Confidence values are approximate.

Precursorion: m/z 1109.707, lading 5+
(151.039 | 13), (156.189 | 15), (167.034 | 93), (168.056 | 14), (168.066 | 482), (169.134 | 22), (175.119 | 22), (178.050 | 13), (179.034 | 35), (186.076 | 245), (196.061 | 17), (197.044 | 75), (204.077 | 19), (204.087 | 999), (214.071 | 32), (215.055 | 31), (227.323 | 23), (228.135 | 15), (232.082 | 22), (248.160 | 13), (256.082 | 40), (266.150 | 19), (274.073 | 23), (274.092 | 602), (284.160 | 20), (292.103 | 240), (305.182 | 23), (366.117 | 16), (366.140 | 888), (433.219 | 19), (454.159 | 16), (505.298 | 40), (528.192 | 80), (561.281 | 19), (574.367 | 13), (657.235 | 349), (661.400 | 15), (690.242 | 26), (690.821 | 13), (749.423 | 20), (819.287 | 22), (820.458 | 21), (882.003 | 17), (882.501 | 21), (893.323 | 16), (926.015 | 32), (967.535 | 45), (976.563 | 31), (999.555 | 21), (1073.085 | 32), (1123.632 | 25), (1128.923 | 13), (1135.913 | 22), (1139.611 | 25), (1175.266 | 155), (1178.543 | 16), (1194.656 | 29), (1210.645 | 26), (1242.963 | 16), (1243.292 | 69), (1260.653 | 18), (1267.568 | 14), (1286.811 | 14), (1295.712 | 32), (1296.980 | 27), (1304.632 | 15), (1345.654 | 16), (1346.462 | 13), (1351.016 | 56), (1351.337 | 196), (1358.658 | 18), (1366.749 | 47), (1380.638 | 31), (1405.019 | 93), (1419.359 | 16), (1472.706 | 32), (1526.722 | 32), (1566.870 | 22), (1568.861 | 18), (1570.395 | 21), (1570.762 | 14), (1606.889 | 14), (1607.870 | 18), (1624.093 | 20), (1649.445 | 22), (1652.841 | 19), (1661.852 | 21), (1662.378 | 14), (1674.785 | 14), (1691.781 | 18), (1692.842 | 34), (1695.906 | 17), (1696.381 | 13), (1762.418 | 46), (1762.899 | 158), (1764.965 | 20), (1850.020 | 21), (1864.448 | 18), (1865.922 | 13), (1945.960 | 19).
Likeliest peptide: QLAHQSN[+2360.8623]STNIFFSPVSIATAFAMLSLGTK via the M+2 peak (0.90)
Monoisotopic mass: 5541.4901 Da
Share of listed intensity explained: 64%
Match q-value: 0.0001
Order taken from the database: Q1-S14, P15-I18, T20-A21, M24-L25, S26-L27, T29-K30
Fragment matches:
* 248.160 = y2
* 305.182 = y3
* 505.298 = y5
* 749.423 = y7
* 820.458 = y8
* 967.535 = y9
* 1139.611 = y11
* 1210.645 = y12
* 1606.889 = y16
* 433.219 = b4-NH3
* 561.281 = b5-NH3
* 168.066 = HexNAc-2H2O
* 186.076 = HexNAc-H2O
* 204.087 = HexNAc
* 274.092 = NeuAc-H2O
* 292.103 = NeuAc
* 366.140 = HexHexNAc
* 528.192 = Hex2HexNAc
* 657.235 = HexHexNAcNeuAc
* 1304.632 = Y4+++
* 1358.658 = Y5+++
* 228.135 = internal-NI
* 266.150 = internal-SPV-H2O
* 284.160 = internal-SPV

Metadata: Experimental condition: material: plasma. enzyme=trypsin. The fragments were produced by HCD.